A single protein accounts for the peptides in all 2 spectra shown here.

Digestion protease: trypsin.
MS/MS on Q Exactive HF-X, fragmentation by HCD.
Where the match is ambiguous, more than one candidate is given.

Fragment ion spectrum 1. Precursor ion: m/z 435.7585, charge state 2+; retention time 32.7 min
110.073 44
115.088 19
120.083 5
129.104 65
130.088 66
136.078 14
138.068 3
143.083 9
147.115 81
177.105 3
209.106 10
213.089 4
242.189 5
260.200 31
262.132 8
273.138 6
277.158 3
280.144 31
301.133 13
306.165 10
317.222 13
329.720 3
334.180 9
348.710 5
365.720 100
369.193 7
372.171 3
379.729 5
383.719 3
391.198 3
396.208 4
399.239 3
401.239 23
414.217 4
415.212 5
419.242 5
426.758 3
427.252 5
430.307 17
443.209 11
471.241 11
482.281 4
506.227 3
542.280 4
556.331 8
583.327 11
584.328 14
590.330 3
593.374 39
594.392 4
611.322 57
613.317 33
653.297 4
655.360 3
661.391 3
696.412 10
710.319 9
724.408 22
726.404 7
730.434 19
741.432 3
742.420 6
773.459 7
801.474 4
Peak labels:
- 147.115: y1 +K
- 260.200: y2 +L
- 329.720: y5 2+ +RLE
- 773.459: y6 +D
- 213.089: b2 +PD
- 369.193: b3 +R
- 482.281: b4 +L
- 611.322: b5 +E
- 306.165: b5 2+
- 724.408: b6 +L
- 129.104: y1-H2O
- 130.088: y1-NH3
- 242.189: y2-H2O
- 583.327: a5
- 696.412: a6
- 426.758: prec-H2O 2+
- 427.252: prec-NH3 2+
- 399.239: internal RLE
Top candidate: PDRLELK
Chance of being right: 0.99

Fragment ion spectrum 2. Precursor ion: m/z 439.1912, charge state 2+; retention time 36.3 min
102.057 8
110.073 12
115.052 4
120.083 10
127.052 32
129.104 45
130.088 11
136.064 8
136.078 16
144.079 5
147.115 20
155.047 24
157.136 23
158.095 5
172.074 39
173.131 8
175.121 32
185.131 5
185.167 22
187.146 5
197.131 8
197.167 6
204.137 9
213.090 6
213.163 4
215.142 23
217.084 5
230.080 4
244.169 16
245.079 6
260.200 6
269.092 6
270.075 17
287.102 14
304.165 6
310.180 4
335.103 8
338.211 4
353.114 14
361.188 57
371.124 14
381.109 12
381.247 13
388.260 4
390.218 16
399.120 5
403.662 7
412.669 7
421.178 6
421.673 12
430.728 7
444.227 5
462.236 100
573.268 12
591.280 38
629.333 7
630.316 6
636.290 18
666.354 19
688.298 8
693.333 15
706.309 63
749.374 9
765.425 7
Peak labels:
- 175.121: y1 +R
- 304.165: y2 +E
- 361.188: y3 +G
- 462.236: y4 +T
- 591.280: y5 +E
- 706.309: y6 +D
- 172.074: b2 +GN
- 287.102: b3 +D
- 158.095: y1-NH3
- 444.227: y4-H2O
- 573.268: y5-H2O
- 688.298: y6-H2O
- 155.047: b2-NH3
- 269.092: b3-H2O
- 270.075: b3-NH3
- 399.120: b4-NH3
- 144.079: a2
- 217.084: internal DE-CO
- 230.080: internal ND
- 245.079: internal DE
- 102.057: immonium E
Top candidate: GNDETGER
Chance of being right: 0.99

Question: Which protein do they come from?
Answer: Large ribosomal subunit protein bL33 (rpmG, A0AB35FXF1, Leuconostoc gelidum).

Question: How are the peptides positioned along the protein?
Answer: GNDETGER (8-15), PDRLELK (27-33).

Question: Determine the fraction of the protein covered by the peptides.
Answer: 31% of the sequence (15 out of 49 residues).